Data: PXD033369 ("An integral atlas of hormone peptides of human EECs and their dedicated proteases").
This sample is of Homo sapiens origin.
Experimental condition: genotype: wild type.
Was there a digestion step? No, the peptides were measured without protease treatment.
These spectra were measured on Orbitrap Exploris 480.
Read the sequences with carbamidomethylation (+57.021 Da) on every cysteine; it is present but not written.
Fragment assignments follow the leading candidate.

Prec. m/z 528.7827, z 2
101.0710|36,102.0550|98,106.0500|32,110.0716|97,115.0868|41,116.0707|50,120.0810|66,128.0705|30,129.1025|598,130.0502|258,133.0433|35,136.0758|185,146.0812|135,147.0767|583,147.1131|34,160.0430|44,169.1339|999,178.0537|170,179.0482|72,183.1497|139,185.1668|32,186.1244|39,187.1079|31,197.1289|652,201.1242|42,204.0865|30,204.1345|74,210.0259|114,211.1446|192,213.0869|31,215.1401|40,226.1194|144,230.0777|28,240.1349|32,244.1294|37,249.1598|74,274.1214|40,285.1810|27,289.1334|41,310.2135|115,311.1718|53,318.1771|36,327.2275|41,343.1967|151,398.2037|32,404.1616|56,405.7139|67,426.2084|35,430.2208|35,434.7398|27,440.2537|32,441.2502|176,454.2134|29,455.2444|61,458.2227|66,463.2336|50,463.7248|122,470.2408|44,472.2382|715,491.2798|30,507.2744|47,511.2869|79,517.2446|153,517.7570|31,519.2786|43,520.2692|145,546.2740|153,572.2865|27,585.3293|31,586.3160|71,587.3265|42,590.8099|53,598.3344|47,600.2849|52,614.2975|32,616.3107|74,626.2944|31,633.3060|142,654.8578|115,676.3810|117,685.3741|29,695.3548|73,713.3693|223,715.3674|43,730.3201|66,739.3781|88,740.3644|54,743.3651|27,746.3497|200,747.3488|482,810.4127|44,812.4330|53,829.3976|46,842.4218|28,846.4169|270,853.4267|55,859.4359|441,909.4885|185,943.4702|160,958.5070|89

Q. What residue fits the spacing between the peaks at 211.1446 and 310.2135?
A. Between the peaks lies a gap of 99.0689, matching valine (V), for which the residue mass is 99.0684.

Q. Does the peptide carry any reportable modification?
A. No modifications to list.

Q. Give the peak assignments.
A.
* 183.1497 = a2+
* 186.1244 = y2-H2O+
* 187.1079 = y2-NH3+
* 204.1345 = y2+
* 211.1446 = b2+
* 310.2135 = b3+
* 311.1718 = internal-PVN
* 318.1771 = y3+
* 398.2037 = internal-PVNS
* 463.2336 = y9-H2O++
* 463.7248 = y9-NH3++
* 472.2382 = y9++
* 511.2869 = b5+
* 520.2692 = prec-NH3++
* 546.2740 = y5+
* 626.2944 = internal-PVNSPM
* 633.3060 = y6+
* 730.3201 = y7-NH3+
* 739.3781 = b7+
* 747.3488 = y7+
* 829.3976 = y8-NH3+
* 846.4169 = y8+
* 853.4267 = b8+
* 943.4702 = y9+

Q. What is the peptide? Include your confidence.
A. LPVNSPMNKG
How sure: almost certain

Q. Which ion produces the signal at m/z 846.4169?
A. mz=846.4169; ion=y8+; description=the last 8 residues (VNSPMNKG), charge 1+

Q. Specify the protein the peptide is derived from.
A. Chromogranin-A (CHGA, P10645), residues 19 to 28.